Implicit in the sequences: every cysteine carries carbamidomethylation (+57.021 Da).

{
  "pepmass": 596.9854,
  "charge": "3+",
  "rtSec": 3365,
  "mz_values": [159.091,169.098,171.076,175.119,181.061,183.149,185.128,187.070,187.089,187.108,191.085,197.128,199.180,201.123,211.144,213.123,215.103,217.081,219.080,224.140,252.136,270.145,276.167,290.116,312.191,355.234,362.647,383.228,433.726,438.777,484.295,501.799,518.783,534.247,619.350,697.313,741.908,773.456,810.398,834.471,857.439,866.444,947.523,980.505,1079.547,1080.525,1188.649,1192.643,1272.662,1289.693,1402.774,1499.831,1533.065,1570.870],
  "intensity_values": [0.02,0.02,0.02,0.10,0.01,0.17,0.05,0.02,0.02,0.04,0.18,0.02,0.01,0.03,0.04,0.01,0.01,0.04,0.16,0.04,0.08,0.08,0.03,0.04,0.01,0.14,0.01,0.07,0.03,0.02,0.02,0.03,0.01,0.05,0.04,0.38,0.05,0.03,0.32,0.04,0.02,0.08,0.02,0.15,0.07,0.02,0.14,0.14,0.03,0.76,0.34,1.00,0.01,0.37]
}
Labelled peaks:
mz,ion
169.098,int AP
175.119,y1
183.149,int PI-CO
187.070,int GE
191.085,a2
201.123,int IS
211.144,int PI
219.080,b2
290.116,b3
312.191,int PIT
383.228,int APIT
501.799,y8++
619.350,y5
741.908,y13-NH3++
1188.649,y10
1272.662,y11-NH3
1289.693,y11
1402.774,y12
1499.831,y13
1570.870,y14
Ranked matches:
* SMAPITGENIRPFISR | 0.99
Modified residues: none | Formula: C78H129N23O23S | Monoisotopic mass: 1787.9352 Da | Mass error: -0.5 ppm | Bond coverage: 8 of 15 | Source protein: Collagen alpha-1(IV) chain (COL4A1, P02462) | Residues: 1532-1547 | Taxon: Homo sapiens | Neutral mass: 1787.934 Da

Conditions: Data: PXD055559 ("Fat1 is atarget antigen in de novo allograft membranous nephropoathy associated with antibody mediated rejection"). The sample was obtained from Homo sapiens. Conditions of this sample: material: kidney allograft glomeruli (laser-microdissected, FFPE). For digestion, trypsin was used. Instrument of acquisition: Q Exactive.